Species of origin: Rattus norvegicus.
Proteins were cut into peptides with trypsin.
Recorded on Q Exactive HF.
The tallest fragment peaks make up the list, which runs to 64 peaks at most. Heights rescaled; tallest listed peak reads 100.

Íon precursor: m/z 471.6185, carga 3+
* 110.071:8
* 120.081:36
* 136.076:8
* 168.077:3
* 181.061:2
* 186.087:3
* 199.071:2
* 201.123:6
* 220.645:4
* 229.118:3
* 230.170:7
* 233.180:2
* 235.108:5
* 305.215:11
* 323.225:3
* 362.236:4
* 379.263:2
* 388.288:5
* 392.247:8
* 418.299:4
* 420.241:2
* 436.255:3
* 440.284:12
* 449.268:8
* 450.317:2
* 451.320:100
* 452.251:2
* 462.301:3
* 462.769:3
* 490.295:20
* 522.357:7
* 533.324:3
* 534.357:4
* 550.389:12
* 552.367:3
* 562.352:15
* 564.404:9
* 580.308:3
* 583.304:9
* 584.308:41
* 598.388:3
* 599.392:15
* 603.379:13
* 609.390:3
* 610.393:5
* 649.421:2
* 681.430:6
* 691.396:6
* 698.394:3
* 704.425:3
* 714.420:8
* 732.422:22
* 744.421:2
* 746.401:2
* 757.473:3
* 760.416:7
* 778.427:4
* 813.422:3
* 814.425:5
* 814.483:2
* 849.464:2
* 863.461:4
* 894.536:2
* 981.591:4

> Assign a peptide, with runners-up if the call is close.
- (+304.21)-GQLEMVK(+304.21) - 99%

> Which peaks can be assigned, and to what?
whole tag 305.215, b1 362.236, y1 451.320, a2 462.301, b2 490.295, y2 550.389, b3 603.379, y3 681.430, a4 704.425, b4 732.422, b5 863.461

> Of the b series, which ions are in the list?
b1, b2, b3, b4 and b5.

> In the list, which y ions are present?
y1, y2 and y3.

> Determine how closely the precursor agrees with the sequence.
By calculation the m/z is 471.6191, which means an error of -1.2 ppm.

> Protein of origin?
Glycerol-3-phosphate acyltransferase 1, mitochondrial (Gpam, P97564), residues 209 to 215.